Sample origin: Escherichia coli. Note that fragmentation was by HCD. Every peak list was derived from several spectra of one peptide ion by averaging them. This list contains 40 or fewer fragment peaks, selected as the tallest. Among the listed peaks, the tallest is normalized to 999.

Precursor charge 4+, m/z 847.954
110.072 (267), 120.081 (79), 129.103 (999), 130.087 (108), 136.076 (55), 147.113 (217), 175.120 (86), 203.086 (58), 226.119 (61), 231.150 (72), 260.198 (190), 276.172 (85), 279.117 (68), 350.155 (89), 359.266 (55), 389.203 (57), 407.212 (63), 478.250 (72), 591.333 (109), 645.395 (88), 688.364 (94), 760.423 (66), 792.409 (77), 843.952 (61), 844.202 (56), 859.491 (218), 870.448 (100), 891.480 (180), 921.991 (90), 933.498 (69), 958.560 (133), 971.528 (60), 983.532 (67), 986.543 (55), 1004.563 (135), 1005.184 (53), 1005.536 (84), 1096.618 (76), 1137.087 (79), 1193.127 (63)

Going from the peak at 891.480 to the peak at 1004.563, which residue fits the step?
The step is 113.083; leucine or isoleucine (L/I) has residue mass 113.084 and matches it.

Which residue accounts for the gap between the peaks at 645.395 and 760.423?
The gap comes to 115.028. The residue that fits is aspartate (D), residue mass 115.027.

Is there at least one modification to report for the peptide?
No.

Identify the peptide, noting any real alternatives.
KFMALGSGVIIDADKGYVVTNNHVVDNATVIK 99%

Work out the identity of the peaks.
129.103: y1-H2O | 110.072: imm. H | 859.491: y8 | 147.113: y1 | 260.198: y2 | 891.480: b9 | 1004.563: b10 | 958.560: y9 | 591.333: b5 | 130.087: y1-NH3 | 921.991: y17^2 | 350.155: internal FMA | 645.395: y6 | 276.172: b2 | 120.081: imm. F | 792.409: b8 | 478.250: b4 | 933.498: b18^2 | 279.117: internal FM | 760.423: y7 | 1193.127: y22^2 | 407.212: b3 | 203.086: internal MA | 389.203: b3-H2O | 986.543: b10-H2O | 136.076: imm. Y | 359.266: y3

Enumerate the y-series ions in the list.
y1, y2, y3, y6, y7, y8, y9, y17 and y22.

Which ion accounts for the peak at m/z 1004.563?
The peak at m/z 1004.563 belongs to b10, i.e. the first 10 residues (KFMALGSGVI), charge 1+.